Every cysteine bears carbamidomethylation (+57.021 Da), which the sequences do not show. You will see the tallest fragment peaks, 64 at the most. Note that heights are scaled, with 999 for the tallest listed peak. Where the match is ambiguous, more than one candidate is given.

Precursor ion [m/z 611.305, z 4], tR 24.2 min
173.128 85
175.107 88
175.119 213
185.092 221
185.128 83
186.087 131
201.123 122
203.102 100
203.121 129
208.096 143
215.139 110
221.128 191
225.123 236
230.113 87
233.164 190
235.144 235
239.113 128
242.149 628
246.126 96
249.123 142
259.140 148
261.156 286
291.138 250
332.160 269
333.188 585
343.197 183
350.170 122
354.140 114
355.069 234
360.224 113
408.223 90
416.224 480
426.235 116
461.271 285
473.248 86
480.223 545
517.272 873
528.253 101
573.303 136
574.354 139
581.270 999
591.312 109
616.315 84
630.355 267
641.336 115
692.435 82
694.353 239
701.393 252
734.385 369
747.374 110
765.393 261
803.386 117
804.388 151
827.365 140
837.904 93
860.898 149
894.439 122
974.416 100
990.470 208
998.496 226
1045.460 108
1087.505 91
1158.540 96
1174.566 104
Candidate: LQTTFIYVTHDQTEALTM[+15.9949]GTR, probability 0.99
Chemical formula: C106H168N28O36S | Matched intensity: 57% | Order not shown by the fragments: L1-Q2, T4-F5, I6-T13, G19-T20
Peak labels: 175.119 y1, 333.188 y3, 480.223 y4, 581.270 y5, 291.138 y5++, 694.353 y6, 765.393 y7, 894.439 y8, 242.149 b2, 343.197 b3, 591.312 b5, 259.140 y2-NH3, 416.224 y4-CH4SO, 517.272 y5-CH4SO, 630.355 y6-CH4SO, 701.393 y7-CH4SO, 747.374 y7-H2O, 1174.566 y11-CH4SO, 860.898 y15-H2O++, 225.123 b2-NH3, 426.235 b4-H2O, 573.303 b5-H2O, 332.160 internal TTF-H2O, 350.170 internal TTF, 354.140 internal THD

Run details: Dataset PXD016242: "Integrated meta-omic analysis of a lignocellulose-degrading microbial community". Recorded for this sample: organism: SEM1b microbial consortium (Ruminiclostridium thermocellum, Coprothermobacter proteolyticus, Methanothermobacter thermautotrophicus and others); material: cells from culture; medium: spruce cellulose medium; time: 18 h. Digestion enzyme: trypsin. Acquired on Q Exactive with HCD.